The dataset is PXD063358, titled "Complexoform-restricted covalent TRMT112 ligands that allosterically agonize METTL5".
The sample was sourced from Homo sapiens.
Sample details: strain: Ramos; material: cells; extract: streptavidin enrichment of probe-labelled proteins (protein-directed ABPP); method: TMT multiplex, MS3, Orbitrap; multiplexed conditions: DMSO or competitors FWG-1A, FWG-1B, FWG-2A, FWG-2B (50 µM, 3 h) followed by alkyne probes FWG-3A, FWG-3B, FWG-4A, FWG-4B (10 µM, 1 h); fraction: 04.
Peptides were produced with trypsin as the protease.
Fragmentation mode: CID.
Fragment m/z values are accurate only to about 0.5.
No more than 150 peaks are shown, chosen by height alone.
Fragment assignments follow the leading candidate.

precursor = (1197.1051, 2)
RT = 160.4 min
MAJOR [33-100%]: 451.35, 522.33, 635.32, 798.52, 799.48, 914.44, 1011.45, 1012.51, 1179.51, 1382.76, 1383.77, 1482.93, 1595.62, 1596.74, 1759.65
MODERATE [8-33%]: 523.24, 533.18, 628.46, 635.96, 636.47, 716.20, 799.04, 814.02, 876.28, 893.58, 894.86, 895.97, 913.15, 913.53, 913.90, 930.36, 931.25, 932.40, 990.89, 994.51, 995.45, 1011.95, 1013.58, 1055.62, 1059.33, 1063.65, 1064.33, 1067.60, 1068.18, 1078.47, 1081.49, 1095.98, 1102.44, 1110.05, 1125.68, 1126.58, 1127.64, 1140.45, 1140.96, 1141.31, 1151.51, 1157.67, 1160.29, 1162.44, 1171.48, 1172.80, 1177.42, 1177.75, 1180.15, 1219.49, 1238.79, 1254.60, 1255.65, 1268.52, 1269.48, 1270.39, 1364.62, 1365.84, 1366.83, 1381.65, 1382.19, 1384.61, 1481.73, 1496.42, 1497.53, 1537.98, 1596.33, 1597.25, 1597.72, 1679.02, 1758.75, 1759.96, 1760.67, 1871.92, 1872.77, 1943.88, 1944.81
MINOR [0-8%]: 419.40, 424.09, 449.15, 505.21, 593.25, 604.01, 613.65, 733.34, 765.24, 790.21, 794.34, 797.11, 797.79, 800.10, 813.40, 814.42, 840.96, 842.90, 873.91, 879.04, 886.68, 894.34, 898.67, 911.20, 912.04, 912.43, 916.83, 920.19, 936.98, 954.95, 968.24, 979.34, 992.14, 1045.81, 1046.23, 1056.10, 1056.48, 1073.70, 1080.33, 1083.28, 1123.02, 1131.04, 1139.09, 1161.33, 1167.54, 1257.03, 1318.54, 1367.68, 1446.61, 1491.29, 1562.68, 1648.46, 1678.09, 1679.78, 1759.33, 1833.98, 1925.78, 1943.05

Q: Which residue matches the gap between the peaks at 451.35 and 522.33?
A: Gap of 70.98 observed, consistent with residue mass 71.04 for alanine (A).

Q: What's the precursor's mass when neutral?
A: 2392.196 Da, calculated as (m/z − 1.00728) × 2.

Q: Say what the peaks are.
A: 798.52 -> y4+, 451.35 -> y1+, 1012.51 -> y6+, 1382.76 -> y9+, 522.33 -> y2+, 635.32 -> y3+, 1011.45 -> b9+, 1595.62 -> b14+, 1254.60 -> y8+, 1013.58 -> y6+ 13C, 1481.73 -> y10+, 716.20 -> b6+, 1255.65 -> y8+ 13C, 1268.52 -> b11+, 1871.92 -> b16+, 994.51 -> y6-H2O+ or b9-NH3+, 1381.65 -> b12+, 1496.42 -> b13+, 1269.48 -> b11+ 13C, 523.24 -> y2+ 13C, 1364.62 -> b12-NH3+ or y9-H2O+, 1758.75 -> b15+, 1125.68 -> y7+, 813.40 -> b7+, 1678.09 -> y12+, 1943.05 -> b17+, 1925.78 -> b17-NH3+, 505.21 -> y2-NH3+

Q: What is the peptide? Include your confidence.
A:
* [+42.0106]-ANEEDDPVVQEIDVYLAK[+304.2071] [99%]

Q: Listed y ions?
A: y1, y2, y3, y4, y6, y7, y8, y9, y10 and y12.

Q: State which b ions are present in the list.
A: b6, b7, b9, b11, b12, b13, b14, b15, b16 and b17.